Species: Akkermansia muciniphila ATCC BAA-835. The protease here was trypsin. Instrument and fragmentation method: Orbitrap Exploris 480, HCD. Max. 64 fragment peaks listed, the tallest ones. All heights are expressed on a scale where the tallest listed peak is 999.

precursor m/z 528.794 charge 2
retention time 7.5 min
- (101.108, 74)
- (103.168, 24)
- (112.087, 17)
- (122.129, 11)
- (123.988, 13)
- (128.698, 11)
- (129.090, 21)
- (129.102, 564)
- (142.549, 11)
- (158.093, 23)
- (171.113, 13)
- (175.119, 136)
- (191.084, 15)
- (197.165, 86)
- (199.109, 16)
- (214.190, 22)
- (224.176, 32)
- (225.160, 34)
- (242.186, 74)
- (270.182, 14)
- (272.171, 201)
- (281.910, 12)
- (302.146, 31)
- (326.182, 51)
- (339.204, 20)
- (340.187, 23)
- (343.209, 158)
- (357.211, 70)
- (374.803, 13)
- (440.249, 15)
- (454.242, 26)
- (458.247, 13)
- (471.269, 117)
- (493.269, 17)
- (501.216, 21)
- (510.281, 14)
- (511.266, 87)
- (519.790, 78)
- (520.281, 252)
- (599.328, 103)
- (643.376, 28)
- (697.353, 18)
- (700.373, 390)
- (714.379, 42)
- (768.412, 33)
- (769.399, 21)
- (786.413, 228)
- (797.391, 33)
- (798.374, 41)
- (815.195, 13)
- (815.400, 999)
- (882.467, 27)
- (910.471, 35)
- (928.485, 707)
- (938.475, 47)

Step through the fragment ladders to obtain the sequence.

The neutral mass calculated from the precursor m/z 528.794 and charge 2+ is 1055.573 Da.

y series, reading in from the C-terminus, initial value water plus a proton (19.018):
y1 175.119: +156.101 = R
y3 343.209: +168.090 = a gap, perhaps A + P
y4 471.269: +128.060 = Q
y5 599.328: +128.059 = Q
y6 700.373: +101.045 = T
y7 815.400: +115.027 = D
y8 928.485: +113.085 = L/I
Step from the final y ion to the whole peptide (MH+): 128.10 = K

The b ions, taken from the N-terminus, build up from a proton (1.007):
b2 242.186: +241.179 = a gap, perhaps K + L/I
b3 357.211: +115.025 = D
b ion 714.379: +357.168 = an unread stretch
b ion 882.467: +168.088 = a gap, perhaps A + P
Remaining mass between the last b ion and MH+ - H2O: 156.10 = R

Sequence with mass gaps: KLDTQQ<168.088>R. Leu and Ile weigh the same, so both are written L.

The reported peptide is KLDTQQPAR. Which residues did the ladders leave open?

The gap of 168.088 is PA, calculated 168.090.
Total: 1055.572 Da calculated, 1055.573 Da from the precursor.

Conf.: 0.99
Peak identities: 175.12 y1+, 343.21 y3+, 471.27 y4+, 599.33 y5+, 700.37 y6+, 815.40 y7+, 928.49 y8+, 242.19 b2+, 357.21 b3+, 714.38 b6+, 882.47 b8+, 158.09 y1-NH3+, 326.18 y3-NH3+, 454.24 y4-NH3+, 797.39 y7-H2O+, 798.37 y7-NH3+, 910.47 y8-H2O+, 224.18 b2-H2O+, 225.16 b2-NH3+, 339.20 b3-H2O+, 340.19 b3-NH3+, 440.25 b4-H2O+, 697.35 b6-NH3+, 101.11 a1+, 214.19 a2+, 519.79 precursor-H2O++, 520.28 precursor-NH3++, 112.09 immonium R-NH3